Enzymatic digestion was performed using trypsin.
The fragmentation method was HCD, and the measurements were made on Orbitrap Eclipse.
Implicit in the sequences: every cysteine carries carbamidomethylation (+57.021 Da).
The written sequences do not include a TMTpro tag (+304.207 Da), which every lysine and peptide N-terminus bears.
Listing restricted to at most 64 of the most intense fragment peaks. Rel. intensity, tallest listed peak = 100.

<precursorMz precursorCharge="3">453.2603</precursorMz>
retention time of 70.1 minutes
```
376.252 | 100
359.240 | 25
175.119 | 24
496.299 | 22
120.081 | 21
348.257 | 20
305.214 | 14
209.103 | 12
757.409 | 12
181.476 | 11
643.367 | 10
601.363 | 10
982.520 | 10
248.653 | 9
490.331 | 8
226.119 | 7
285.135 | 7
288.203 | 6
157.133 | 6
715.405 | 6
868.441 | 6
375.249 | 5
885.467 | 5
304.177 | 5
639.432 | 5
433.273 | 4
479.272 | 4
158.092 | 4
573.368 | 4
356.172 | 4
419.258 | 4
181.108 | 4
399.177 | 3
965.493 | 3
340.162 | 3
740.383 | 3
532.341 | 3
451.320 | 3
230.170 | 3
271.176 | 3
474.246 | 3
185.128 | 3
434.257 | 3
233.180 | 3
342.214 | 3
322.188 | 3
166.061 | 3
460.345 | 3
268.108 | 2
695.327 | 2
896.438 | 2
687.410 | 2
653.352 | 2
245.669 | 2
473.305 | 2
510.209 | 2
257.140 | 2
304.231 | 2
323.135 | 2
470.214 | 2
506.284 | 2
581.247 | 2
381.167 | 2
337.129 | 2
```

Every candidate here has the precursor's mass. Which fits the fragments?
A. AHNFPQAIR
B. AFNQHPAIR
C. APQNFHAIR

APQNFHAIR (C).

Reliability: 0.99
Fragment ions: 120.081 [immonium F]; 157.133 [int(AI-CO)]; 158.092 [y1-NH3+]; 175.119 [y1+]; 181.108 [int(HA-CO)]; 185.128 [int(AI)]; 209.103 [int(HA)]; 226.119 [int(PQ)]; 248.653 [y4++]; 257.140 [int(FH-CO)]; 271.176 [y2-NH3+]; 285.135 [int(FH)]; 288.203 [y2+]; 305.214 [whole tag]; 322.188 [y5++]; 340.162 [int(PQN)]; 342.214 [y3-NH3+]; 348.257 [a1+]; 356.172 [int(FHA)]; 359.240 [y3+]; 376.252 [b1+]; 399.177 [int(NFH)]; 470.214 [int(NFHA)]; 473.305 [b2+]; 479.272 [y4-NH3+]; 496.299 [y4+]; 573.368 [a3+]; 601.363 [b3+]; 643.367 [y5+]; 687.410 [a4+]; 695.327 [int(PQNFHA)]; 715.405 [b4+]; 740.383 [y6-NH3+]; 757.409 [y6+]; 868.441 [y7-NH3+]; 885.467 [y7+]; 965.493 [y8-NH3+]; 982.520 [y8+]